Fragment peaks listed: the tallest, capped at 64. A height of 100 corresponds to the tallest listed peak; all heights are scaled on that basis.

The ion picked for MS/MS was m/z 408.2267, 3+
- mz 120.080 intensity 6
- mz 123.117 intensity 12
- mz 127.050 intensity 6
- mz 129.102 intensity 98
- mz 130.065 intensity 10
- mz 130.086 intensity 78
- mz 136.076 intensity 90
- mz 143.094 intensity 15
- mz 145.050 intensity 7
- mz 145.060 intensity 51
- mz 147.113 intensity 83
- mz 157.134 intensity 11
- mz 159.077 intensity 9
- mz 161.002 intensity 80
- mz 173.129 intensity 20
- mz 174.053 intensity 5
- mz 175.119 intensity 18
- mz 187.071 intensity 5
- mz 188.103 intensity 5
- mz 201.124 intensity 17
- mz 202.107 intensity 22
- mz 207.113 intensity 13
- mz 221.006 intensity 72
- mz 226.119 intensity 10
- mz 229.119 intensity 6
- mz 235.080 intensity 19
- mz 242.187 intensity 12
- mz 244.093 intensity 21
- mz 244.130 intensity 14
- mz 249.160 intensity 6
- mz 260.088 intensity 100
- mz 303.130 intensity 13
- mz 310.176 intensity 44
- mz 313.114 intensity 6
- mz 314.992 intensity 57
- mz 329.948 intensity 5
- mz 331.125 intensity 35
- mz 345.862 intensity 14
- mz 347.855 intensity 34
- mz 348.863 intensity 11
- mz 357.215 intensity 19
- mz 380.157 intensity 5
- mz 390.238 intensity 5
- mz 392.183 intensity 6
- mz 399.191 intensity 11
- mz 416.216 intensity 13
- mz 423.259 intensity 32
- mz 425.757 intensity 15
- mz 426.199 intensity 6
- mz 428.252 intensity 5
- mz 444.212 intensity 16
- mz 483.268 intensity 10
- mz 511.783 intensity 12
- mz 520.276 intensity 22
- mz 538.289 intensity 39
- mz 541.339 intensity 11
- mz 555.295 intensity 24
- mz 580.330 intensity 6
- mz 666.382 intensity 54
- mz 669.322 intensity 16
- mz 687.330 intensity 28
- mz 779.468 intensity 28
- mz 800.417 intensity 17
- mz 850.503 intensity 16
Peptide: ISGDALKDLYK [0.99]
Modifications: none
Theoretical neutral mass: 1221.6605 Da
Precursor error: -1.8 ppm
Cleavages seen: 10 of 10
Measured neutral mass: 1221.658 Da
Order not shown by the fragments: none
Peaks accounted for:
internal SG-H2O 127.05
y_1-H2O 129.10
y_1-NH3 130.09
imm. Y 136.08
internal SG 145.06
y_1 147.11
internal DA-CO 159.08
a_2 173.13
internal DA 187.07
b_2 201.12
internal DL 229.12
internal LK 242.19
internal GDA 244.09
internal KD 244.13
internal SGD 260.09
y_2 310.18
internal SGDA 331.13
internal LKD 357.22
y_6(2+) 390.24
internal DLY 392.18
a_5 416.22
y_3 423.26
y_7(2+) 425.76
b_5-H2O 426.20
internal DALK 428.25
b_5 444.21
y_8(2+) 483.27
y_9(2+) 511.78
y_4-H2O 520.28
y_4 538.29
y_10(2+) 555.30
y_5 666.38
y_6 779.47
b_8 800.42
y_7 850.50

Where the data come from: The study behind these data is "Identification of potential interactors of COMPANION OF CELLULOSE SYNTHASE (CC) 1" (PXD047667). Species of origin: Arabidopsis thaliana. Digested with trypsin. Acquisition: HCD on Q Exactive HF.